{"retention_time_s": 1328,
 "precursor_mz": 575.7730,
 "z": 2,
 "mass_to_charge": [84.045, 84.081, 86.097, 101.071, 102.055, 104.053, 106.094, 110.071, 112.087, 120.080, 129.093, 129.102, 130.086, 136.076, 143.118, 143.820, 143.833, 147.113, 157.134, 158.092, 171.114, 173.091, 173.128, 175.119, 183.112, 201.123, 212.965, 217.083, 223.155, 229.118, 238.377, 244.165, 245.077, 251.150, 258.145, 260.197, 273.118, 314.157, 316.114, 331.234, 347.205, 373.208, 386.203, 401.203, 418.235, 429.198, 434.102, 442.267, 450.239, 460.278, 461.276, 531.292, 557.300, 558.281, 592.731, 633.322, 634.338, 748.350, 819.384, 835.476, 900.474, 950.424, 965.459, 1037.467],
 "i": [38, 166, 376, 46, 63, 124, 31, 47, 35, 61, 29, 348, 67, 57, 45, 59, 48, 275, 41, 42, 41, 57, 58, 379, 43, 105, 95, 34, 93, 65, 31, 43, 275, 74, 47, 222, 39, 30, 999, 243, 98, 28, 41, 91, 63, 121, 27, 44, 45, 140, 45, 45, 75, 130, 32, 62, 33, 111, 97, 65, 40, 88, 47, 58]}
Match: LSMADSQAEAK (99%)
Calculated monoisotopic mass: 1149.5336 Da
Precursor mass error: -1.9 ppm
Cleavages seen: 7 of 10
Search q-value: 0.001
From protein: Stalled ribosome sensor GCN1 (GCN1, A0A3Q1N191)
Residues: 513-523
Species: Bos taurus
Measured neutral mass: 1149.531 Da
Labelled peaks:
immonium L/I: 86.097
y1-H2O+: 129.102
y1+: 147.113
immonium K-NH3: 84.081
immonium M: 104.053
y7+: 748.350
b2+: 201.123
y8+: 819.384
y4-NH3+: 401.203
y9+: 950.424
y1-NH3+: 130.086
immonium E: 102.055
y4+: 418.235
y6+: 633.322
y10+: 1037.467
a2+: 173.128
immonium Q: 101.071
b2-H2O+: 183.112
immonium E-H2O: 84.045
b3-H2O+: 314.157

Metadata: Species of origin: Bos taurus. Sample details: strain: German Holstein; material: kidney cortex and medulla; medium: total mixed ration, 15% crude protein. Proteins were proteolysed with trypsin. The peptides were measured on Q Exactive HF.